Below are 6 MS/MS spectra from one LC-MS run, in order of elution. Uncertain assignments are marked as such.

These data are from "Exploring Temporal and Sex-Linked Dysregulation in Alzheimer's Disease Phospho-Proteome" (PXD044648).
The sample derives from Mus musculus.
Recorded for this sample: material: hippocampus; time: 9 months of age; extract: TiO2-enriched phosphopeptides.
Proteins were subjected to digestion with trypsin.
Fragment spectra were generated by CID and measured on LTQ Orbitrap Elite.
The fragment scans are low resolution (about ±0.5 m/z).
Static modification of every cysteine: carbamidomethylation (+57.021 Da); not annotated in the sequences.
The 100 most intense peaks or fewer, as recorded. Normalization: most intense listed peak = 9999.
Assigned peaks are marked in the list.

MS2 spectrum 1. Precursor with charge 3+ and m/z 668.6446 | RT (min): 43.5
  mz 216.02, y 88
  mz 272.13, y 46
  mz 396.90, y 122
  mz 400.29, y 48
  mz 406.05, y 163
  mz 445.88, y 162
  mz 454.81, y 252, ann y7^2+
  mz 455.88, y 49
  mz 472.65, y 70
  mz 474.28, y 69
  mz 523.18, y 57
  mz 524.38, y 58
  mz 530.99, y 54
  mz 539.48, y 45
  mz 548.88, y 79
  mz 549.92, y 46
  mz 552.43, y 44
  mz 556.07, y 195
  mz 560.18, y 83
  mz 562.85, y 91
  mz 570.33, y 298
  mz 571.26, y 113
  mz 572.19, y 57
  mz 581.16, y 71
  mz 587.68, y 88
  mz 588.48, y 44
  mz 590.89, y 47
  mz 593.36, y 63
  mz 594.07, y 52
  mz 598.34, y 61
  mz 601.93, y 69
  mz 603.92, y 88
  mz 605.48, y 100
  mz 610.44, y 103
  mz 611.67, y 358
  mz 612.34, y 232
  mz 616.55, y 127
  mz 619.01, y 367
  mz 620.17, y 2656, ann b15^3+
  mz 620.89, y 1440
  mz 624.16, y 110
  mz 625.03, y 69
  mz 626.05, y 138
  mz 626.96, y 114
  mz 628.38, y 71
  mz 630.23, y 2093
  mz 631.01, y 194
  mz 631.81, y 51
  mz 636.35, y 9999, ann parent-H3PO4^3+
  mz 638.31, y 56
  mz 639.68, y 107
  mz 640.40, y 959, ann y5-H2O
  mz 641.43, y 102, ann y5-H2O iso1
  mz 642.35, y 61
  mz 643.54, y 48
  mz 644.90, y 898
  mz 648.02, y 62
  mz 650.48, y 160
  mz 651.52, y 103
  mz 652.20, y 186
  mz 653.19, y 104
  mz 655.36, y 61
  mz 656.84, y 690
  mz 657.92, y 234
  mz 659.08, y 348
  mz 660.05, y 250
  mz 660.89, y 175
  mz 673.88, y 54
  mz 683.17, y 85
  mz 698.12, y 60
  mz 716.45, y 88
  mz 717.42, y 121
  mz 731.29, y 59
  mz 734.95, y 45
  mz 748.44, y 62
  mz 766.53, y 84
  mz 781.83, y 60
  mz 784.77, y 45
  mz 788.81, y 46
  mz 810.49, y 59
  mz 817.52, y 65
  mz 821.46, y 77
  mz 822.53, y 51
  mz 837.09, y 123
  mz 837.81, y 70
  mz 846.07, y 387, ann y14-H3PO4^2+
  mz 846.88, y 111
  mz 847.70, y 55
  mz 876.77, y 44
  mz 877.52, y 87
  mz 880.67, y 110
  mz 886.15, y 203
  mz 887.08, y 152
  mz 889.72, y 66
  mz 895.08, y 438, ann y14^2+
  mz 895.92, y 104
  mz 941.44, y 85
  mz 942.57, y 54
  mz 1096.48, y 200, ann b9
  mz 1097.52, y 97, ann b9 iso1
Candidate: SKEEQELHDIHST[+79.9663]RSK (confidence 0.55); or SKEEQELHDIHS[+79.9663]TRSK (confidence 0.25); or SKEEQELHDIHSTRS[+79.9663]K (confidence 0.20)

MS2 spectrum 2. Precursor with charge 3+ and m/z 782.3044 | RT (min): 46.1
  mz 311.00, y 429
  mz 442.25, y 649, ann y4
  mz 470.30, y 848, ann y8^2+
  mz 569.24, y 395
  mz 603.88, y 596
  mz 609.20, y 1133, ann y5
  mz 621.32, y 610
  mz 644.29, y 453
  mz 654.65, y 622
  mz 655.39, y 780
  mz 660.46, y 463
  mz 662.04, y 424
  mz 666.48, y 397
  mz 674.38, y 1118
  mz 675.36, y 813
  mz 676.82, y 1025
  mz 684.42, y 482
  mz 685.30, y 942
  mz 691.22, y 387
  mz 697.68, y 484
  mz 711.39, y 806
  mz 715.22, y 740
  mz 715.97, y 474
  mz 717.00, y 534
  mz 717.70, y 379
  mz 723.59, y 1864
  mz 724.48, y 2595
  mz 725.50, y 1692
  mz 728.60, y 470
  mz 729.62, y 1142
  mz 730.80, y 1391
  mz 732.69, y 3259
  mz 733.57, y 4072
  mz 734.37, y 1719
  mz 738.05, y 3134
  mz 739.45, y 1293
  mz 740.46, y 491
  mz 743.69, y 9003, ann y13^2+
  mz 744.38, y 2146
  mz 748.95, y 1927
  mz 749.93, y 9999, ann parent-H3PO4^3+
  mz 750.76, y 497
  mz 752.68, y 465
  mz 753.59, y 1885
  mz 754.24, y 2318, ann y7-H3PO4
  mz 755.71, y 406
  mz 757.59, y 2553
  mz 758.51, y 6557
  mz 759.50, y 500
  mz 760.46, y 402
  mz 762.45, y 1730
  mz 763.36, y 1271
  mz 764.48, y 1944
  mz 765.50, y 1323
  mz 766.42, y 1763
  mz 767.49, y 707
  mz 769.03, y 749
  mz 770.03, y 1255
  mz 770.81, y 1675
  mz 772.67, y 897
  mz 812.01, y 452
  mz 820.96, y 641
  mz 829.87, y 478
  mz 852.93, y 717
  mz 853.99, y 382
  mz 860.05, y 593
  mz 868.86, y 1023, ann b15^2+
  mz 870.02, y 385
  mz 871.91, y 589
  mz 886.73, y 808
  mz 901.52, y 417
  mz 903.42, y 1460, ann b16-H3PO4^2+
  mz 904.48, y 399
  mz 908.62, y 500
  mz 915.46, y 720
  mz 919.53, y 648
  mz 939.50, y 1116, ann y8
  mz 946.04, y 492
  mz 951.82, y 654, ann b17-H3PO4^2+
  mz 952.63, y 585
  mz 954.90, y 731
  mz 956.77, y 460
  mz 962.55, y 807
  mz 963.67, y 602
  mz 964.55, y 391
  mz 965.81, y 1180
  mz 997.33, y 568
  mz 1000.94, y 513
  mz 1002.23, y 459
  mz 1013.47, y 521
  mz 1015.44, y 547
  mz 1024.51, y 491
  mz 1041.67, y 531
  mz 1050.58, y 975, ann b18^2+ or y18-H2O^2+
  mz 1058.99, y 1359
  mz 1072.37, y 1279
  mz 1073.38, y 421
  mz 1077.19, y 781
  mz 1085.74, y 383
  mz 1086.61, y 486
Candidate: RAS[+79.9663]YDSVEDSSESENS[+79.9663]PVAR (confidence 0.30); or RASYDSVEDSS[+79.9663]ESENS[+79.9663]PVAR (confidence 0.25); or RASYDS[+79.9663]VEDSSESENS[+79.9663]PVAR (confidence 0.25); or RASYDSVEDS[+79.9663]SESENS[+79.9663]PVAR (confidence 0.15)

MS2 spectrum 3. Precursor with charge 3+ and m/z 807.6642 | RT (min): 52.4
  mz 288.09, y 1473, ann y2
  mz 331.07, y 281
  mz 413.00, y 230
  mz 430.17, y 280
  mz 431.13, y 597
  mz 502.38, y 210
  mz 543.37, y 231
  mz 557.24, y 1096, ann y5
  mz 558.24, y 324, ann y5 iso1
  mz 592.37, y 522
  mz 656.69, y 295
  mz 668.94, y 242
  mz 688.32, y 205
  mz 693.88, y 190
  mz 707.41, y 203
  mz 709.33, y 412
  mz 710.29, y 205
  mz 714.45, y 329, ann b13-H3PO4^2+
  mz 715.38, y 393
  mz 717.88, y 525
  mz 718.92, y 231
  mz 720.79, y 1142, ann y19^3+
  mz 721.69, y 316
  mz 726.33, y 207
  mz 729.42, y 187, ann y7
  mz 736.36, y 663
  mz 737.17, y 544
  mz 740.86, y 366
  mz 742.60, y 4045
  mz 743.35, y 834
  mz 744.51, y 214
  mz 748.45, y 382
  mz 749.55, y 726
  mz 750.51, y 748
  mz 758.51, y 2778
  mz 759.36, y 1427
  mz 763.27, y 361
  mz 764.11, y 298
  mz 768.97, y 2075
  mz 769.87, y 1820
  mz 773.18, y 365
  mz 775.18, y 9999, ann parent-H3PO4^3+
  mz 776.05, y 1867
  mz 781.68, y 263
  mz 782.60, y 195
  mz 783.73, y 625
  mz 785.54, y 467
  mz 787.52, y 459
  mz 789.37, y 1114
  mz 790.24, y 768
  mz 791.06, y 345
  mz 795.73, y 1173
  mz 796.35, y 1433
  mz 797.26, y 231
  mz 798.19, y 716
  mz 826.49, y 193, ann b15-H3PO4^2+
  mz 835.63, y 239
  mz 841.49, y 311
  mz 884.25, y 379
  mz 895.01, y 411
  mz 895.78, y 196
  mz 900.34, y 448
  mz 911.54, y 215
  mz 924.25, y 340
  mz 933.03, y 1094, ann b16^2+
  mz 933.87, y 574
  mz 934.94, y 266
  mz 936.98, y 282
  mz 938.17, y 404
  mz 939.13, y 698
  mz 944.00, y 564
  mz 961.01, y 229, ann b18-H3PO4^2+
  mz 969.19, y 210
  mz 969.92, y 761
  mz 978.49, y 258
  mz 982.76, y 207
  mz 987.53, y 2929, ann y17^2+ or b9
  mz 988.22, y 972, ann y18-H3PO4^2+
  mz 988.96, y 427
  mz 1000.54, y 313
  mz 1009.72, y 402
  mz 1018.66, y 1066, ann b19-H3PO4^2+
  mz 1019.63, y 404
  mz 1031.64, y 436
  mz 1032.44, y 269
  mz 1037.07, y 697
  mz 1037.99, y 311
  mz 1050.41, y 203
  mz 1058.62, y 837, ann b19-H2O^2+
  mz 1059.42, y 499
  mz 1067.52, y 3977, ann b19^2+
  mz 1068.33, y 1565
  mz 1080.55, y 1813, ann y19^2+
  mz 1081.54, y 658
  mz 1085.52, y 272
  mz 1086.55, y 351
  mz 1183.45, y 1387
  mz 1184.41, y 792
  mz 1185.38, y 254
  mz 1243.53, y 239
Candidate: FNSVSSYSDS[+79.9663]RKSS[+79.9663]GDGPDLR (confidence 0.65); or FNSVSSYSDSRKS[+79.9663]S[+79.9663]GDGPDLR (confidence 0.25); or FNSVSSYSDS[+79.9663]RKS[+79.9663]SGDGPDLR (confidence 0.05)

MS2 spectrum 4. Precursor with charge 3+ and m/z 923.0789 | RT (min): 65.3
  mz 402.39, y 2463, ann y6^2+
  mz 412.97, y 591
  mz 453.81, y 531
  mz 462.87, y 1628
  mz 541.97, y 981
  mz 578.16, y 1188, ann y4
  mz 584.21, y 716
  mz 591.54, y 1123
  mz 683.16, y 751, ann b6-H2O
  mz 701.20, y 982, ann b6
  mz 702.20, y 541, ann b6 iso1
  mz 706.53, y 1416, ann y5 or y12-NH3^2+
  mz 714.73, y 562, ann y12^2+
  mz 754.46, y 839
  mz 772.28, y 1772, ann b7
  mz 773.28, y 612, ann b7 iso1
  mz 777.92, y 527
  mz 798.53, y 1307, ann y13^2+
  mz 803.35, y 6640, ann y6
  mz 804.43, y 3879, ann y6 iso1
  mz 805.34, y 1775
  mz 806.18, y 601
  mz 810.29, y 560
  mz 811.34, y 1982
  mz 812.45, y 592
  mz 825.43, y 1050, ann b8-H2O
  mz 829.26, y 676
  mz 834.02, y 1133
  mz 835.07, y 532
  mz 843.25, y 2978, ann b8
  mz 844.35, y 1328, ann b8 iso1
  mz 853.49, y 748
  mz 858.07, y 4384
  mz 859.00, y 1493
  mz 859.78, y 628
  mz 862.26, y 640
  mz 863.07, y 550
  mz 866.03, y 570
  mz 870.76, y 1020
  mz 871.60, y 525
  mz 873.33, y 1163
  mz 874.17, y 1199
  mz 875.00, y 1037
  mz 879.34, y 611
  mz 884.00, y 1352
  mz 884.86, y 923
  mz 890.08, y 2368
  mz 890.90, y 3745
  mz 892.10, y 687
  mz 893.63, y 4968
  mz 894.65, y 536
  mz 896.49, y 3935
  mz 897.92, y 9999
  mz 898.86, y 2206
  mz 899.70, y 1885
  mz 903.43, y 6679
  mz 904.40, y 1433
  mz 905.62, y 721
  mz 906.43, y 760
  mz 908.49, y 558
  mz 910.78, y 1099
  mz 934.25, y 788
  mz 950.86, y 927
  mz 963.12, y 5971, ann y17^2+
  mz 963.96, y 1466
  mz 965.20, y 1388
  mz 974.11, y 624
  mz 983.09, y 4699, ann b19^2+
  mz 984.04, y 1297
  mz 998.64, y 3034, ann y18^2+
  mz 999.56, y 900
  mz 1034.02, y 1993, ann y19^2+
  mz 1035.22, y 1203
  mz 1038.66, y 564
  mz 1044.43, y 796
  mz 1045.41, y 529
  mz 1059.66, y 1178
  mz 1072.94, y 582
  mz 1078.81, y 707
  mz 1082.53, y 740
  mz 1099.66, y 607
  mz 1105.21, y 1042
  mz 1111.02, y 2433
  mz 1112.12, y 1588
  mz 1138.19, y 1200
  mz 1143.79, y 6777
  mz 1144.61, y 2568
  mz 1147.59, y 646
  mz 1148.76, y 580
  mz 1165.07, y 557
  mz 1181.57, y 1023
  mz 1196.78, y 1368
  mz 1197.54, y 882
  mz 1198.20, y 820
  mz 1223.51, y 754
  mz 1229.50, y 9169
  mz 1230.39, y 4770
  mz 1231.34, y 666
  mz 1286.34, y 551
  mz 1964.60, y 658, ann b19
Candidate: EAEEELAASGGQS[+79.9663]PTGEQIPQFQQR (confidence 0.90); or EAEEELAAS[+79.9663]GGQSPTGEQIPQFQQR (confidence 0.05)
Elemental formula: C112H176N33O47P
Matched intensity: 26%
Cleavages seen: 7 of 24
Residues whose order the peaks leave open: E1-L6, S9-Q12, P14-I19, P20-Q21, F22-R25

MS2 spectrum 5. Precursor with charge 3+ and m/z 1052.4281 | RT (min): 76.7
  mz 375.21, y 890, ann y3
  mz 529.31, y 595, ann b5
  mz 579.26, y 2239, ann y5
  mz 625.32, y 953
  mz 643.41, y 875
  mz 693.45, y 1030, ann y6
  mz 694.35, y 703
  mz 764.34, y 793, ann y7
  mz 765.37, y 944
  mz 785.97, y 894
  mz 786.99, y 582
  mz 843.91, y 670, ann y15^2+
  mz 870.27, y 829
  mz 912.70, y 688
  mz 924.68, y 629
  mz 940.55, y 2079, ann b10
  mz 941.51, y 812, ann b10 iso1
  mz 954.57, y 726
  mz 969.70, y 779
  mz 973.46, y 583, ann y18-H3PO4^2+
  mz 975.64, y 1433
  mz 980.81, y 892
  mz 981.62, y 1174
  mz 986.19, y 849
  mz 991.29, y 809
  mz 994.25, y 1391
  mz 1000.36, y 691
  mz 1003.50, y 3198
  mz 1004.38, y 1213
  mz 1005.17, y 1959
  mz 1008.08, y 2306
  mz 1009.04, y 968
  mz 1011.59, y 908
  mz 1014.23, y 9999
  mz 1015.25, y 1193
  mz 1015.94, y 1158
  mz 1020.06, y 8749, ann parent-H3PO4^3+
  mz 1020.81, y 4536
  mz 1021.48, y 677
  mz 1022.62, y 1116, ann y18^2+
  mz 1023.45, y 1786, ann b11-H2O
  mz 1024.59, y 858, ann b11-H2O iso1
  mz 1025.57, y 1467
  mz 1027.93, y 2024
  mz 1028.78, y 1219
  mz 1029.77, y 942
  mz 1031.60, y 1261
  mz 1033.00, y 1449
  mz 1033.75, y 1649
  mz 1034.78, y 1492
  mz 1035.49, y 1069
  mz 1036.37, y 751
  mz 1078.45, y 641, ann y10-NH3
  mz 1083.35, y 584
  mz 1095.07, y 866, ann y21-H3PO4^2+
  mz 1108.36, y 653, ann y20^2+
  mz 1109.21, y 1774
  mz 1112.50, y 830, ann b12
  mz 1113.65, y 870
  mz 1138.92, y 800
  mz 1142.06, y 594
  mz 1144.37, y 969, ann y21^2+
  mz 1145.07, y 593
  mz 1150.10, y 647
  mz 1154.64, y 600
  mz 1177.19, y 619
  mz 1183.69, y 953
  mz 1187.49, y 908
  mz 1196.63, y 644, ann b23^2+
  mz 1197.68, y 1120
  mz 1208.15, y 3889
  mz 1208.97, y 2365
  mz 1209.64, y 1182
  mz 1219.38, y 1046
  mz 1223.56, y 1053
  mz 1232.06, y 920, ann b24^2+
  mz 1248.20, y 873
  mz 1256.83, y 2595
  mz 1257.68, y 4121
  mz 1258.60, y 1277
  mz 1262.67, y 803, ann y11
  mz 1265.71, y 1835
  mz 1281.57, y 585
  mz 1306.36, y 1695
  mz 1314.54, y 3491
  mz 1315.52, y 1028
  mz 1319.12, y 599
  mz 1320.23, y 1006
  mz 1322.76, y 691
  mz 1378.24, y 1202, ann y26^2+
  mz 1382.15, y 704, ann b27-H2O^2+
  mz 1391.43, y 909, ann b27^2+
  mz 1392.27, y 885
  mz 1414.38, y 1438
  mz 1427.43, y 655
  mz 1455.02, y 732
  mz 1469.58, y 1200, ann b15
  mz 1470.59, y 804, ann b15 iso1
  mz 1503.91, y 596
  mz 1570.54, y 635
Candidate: ESLAQGPDAATADELSS[+79.9663]LGS[+79.9663]DSEANGFAER (confidence 0.25); or ESLAQGPDAATADELS[+79.9663]SLGS[+79.9663]DSEANGFAER (confidence 0.20); or ESLAQGPDAATADELSS[+79.9663]LGSDS[+79.9663]EANGFAER (confidence 0.20); or ESLAQGPDAATADELS[+79.9663]SLGSDS[+79.9663]EANGFAER (confidence 0.15)

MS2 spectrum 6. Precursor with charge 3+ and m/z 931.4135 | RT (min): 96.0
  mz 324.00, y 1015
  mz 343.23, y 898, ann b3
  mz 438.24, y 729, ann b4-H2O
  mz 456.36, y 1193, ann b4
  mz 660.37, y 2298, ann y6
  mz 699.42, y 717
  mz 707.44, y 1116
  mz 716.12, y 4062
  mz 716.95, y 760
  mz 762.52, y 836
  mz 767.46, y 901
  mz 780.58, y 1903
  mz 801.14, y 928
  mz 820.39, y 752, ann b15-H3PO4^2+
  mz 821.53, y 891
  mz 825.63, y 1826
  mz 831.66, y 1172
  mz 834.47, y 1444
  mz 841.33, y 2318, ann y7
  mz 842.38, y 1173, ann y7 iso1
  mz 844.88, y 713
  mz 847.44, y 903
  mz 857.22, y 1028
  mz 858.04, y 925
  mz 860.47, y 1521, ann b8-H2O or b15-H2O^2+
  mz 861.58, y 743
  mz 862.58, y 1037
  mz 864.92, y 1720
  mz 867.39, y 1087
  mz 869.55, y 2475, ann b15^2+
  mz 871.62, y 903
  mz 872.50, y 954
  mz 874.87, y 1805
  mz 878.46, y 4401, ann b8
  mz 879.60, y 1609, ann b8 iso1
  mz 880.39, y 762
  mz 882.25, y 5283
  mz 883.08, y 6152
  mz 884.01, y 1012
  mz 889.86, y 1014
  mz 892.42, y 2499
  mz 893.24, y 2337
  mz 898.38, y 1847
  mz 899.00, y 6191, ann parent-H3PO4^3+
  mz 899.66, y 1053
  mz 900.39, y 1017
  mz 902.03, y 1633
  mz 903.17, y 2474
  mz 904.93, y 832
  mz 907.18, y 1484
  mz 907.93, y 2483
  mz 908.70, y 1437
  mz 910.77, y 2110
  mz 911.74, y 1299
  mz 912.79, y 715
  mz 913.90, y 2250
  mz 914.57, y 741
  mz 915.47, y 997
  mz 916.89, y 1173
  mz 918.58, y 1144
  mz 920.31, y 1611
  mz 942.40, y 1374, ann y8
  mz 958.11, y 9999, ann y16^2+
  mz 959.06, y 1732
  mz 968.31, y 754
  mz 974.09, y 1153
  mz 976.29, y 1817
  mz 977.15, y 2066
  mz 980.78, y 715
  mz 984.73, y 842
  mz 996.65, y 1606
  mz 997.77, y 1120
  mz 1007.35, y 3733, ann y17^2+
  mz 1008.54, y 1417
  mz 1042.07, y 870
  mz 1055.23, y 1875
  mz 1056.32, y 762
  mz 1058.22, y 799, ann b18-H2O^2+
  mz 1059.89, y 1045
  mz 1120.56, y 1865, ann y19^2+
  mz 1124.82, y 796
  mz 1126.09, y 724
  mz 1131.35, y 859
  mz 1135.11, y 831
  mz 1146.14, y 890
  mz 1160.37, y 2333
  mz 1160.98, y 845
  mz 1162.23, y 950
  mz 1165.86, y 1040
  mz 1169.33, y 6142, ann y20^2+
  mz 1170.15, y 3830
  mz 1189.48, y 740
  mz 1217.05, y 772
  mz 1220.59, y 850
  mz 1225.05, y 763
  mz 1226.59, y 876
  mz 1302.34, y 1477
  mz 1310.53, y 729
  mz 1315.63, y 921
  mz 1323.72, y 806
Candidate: ENVIPLLVTS[+79.9663]NSDQFLTT[+79.9663]PDGDEK (confidence 0.40); or ENVIPLLVTSNS[+79.9663]DQFLTT[+79.9663]PDGDEK (confidence 0.30); or ENVIPLLVT[+79.9663]SNSDQFLTT[+79.9663]PDGDEK (confidence 0.25)